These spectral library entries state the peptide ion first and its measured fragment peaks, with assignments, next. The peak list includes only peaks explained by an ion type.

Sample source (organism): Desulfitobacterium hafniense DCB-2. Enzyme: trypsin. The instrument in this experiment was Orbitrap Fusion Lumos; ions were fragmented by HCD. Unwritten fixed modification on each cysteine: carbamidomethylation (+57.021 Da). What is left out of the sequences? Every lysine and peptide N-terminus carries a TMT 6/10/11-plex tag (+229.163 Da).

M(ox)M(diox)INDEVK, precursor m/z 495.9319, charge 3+
1) 102.056	70 "immonium E"
2) 217.084	35 "int DE-CO"
3) 230.079	35 "int ND"
4) 230.172	193 "tag ion"
5) 245.079	47 "int DE"
6) 376.279	999 "y1"
7) 377.209	381 "b1"
8) 475.348	549 "y2"
9) 476.242	242 "b2-CH4SO"
10) 512.245	45 "a2"
11) 540.240	521 "b2"
12) 586.381	78 "y3-H2O"
13) 589.327	62 "b3-CH4SO"
14) 604.392	116 "y3"
15) 625.330	90 "a3"
16) 653.325	131 "b3"
17) 703.370	107 "b4-CH4SO"
18) 719.419	89 "y4"
19) 767.369	59 "b4"
20) 818.398	251 "b5-CH4SO"
21) 833.463	34 "y5"
22) 882.397	120 "b5"
23) 947.441	69 "b6-CH4SO"
24) 1011.440	40 "b6"
Conf.: strong

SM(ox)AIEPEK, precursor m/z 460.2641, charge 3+
1) 102.056	91 "immonium E"
2) 199.109	90 "int EP-CO"
3) 209.094	57 "int EP-H2O"
4) 227.105	36 "int EP"
5) 230.172	249 "tag ion"
6) 289.210	31 "a1"
7) 301.692	193 "y3 2+"
8) 317.205	206 "b1"
9) 376.280	539 "y1"
10) 400.244	156 "b2-CH4SO"
11) 464.242	695 "b2"
12) 471.281	330 "b3-CH4SO"
13) 487.313	142 "y2-H2O"
14) 505.324	545 "y2"
15) 507.285	427 "a3"
16) 535.280	999 "b3"
17) 584.367	163 "y3-H2O"
18) 602.377	813 "y3"
19) 620.370	91 "a4"
20) 648.365	179 "b4"
21) 713.410	263 "y4-H2O"
22) 731.421	89 "y4"
23) 777.409	55 "b5"
Conf.: very strong

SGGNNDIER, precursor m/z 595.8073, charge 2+
1) 102.056	152 "immonium E"
2) 175.120	699 "y1"
3) 230.172	511 "tag ion"
4) 304.164	233 "y2"
5) 417.248	616 "y3"
6) 431.249	247 "b3"
7) 545.293	349 "b4"
8) 659.337	324 "b5"
9) 774.363	999 "b6"
Conf.: very strong

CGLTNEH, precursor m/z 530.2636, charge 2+
1) 102.056	156 "immonium E"
2) 110.072	999 "immonium H"
3) 156.078	765 "y1"
4) 230.172	977 "tag ion"
5) 267.112	126 "y2-H2O"
6) 390.204	106 "b1"
7) 447.227	162 "b2"
8) 521.255	135 "precursor-H2O 2+"
9) 532.318	101 "a3"
10) 560.312	269 "b3"
11) 661.362	186 "b4"
12) 775.404	302 "b5"
Conf.: very strong